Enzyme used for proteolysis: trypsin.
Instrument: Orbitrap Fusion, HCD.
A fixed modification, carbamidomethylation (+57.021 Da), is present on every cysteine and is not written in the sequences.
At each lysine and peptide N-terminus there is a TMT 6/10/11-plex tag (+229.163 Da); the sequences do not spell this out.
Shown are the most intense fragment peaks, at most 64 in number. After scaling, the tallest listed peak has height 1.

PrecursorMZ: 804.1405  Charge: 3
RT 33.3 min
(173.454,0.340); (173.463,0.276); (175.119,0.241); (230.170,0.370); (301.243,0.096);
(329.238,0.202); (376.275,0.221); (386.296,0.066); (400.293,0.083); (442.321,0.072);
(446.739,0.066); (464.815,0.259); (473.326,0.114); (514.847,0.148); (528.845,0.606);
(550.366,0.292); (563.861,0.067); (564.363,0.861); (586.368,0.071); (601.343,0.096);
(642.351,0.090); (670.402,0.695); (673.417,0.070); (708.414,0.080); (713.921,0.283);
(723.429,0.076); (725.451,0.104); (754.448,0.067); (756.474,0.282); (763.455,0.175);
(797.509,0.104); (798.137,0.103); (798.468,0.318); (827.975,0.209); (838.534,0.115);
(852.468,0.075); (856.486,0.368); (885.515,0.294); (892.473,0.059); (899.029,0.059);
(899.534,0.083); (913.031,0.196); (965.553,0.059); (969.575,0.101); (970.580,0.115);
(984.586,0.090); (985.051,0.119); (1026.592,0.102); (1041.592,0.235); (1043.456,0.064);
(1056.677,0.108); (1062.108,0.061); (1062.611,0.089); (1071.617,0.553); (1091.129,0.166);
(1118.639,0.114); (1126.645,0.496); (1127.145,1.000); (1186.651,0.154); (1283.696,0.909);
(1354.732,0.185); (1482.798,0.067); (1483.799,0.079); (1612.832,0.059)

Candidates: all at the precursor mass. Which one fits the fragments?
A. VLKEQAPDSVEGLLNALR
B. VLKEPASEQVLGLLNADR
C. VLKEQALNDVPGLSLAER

Choice A (VLKEQAPDSVEGLLNALR).

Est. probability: 99%
Annotated peaks:
1283.70: y12
564.36: b6(2+)
670.40: b8(2+)
528.85: b5(2+)
1071.62: y10
230.17: tag ion
856.49: b12(2+)
798.47: precursor-17(3+)
885.52: y8
713.92: b9(2+)
756.47: y7
464.82: b4(2+)
175.12: y1
1041.59: y17(2+)
827.98: b11(2+)
329.24: b1
913.03: b13(2+)
1354.73: y13
763.46: b10(2+)
1186.65: y11
985.05: y16(2+)
1056.68: b5
798.14: precursor-18(3+)
1026.59: b15(2+)
969.58: b14(2+)
301.24: a1
642.35: y12(2+)
984.59: y9
1062.61: b16(2+) isotope
400.29: b3(2+)
1483.80: y14 isotope
442.32: b2
586.37: y5
1482.80: y14
754.45: b10-18(2+)
1062.11: b16(2+)